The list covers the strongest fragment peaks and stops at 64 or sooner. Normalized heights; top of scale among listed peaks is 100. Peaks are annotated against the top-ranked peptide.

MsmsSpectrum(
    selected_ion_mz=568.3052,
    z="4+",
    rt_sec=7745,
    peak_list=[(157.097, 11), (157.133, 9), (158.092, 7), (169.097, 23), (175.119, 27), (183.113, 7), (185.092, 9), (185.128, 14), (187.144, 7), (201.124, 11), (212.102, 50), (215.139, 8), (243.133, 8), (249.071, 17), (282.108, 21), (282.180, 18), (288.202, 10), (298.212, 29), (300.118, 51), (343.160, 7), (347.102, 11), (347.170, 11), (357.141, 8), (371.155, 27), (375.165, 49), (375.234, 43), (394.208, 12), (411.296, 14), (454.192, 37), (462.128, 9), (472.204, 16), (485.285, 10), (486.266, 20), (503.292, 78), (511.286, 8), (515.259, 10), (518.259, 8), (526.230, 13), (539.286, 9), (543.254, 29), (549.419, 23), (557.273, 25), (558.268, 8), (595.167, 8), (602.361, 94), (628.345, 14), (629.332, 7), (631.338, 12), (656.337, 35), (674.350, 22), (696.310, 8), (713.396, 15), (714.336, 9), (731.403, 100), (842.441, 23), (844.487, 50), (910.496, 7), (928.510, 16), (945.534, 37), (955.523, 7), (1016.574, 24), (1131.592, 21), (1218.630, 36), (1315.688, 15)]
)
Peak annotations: 175.119: y1+ +R, 288.202: y2+ +L, 375.234: y3+ +S, 503.292: y4+ +Q, 602.361: y5+ +V, 731.403: y6+ +E, 844.487: y7+ +L, 945.534: y8+ +T, 1016.574: y9+ +A, 1131.592: y10+ +D, 1218.630: y11+ +S, 1315.688: y12+ +P, 511.286: b5+, 674.350: b6+ +Y, 842.441: b8+ +PA, 955.523: b9+ +I, 158.092: y1-NH3+, 485.285: y4-H2O+, 486.266: y4-NH3+, 713.396: y6-H2O+, 928.510: y8-NH3+, 169.097: b2-H2O+, 282.180: b3-H2O+, 656.337: b6-H2O+, 157.097: internal-PS-CO, 157.133: internal-AI-CO, 183.113: internal-SL-H2O, 185.092: internal-PS, 185.128: internal-AI, 187.144: internal-TL-CO, 201.124: internal-SL, 212.102: internal-PN, 215.139: internal-TL, 243.133: internal-LE, 282.108: internal-PSD-H2O, 300.118: internal-PSD, 371.155: internal-PSDA, 375.165: internal-PNY, 472.204: internal-PSDAT, 543.254: internal-PNYPA
Leading candidate: VSLPNYPAIPSDATLEVQSLR
Match confidence: high, 99%
Also possible: none found
Elemental formula: C101H164N26O33 | Calculated mass: 2269.1954 Da | Precursor error: -1.6 ppm | Share of listed intensity explained: 77% | Bonds covered: 15 of 20 | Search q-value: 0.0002 | Source protein: Aggrecan core protein (ACAN, P16112) | Protein positions: 104-124 | Taxon: Homo sapiens | Precursor neutral mass: 2269.192 Da

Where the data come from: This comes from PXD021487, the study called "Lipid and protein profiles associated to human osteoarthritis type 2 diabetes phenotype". The sample material stems from Homo sapiens. Recorded for this sample: material: cartilage tissue; clinical group: osteoarthritis; extract: tryptic peptide digest. Enzyme: trypsin. Note that the data were acquired on Q Exactive with HCD fragmentation.